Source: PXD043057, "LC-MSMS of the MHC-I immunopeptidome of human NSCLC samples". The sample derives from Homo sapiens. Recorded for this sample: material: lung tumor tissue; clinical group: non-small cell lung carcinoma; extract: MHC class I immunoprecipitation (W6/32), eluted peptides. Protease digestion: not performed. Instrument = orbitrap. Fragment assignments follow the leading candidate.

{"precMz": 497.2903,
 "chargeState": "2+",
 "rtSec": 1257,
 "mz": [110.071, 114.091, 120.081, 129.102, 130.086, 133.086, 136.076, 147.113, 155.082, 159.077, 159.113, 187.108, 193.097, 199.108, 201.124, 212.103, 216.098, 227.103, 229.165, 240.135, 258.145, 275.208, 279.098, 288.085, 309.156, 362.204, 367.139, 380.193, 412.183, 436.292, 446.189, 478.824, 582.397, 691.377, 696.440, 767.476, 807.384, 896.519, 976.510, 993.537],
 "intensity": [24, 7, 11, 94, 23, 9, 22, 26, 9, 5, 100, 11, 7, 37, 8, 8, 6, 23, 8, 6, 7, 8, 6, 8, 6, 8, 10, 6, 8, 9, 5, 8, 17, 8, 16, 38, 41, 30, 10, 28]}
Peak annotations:
147.113: y(1) +K
275.208: y(2) +K
582.397: y(5) +PPI
696.440: y(7) +GG
767.476: y(8) +A
896.519: y(9) +E
227.103: b(2) +PE
412.183: b(5) +AGG
129.102: y(1)-H2O
130.086: y(1)-NH3
199.108: a(2)
212.103: internal GGP
309.156: internal GGPP
436.292: internal PPIK
Suggested sequence: PEAGGPPIKK
Confidence: almost certain, 99%
Alternatives: none found
Modifications: none; Formula: C45H76N12O13; Protein: BPTF-associated chromatin complex component 1 (BACC1, Q8IXM2); Protein positions: 124-133; Protein's organism: Homo sapiens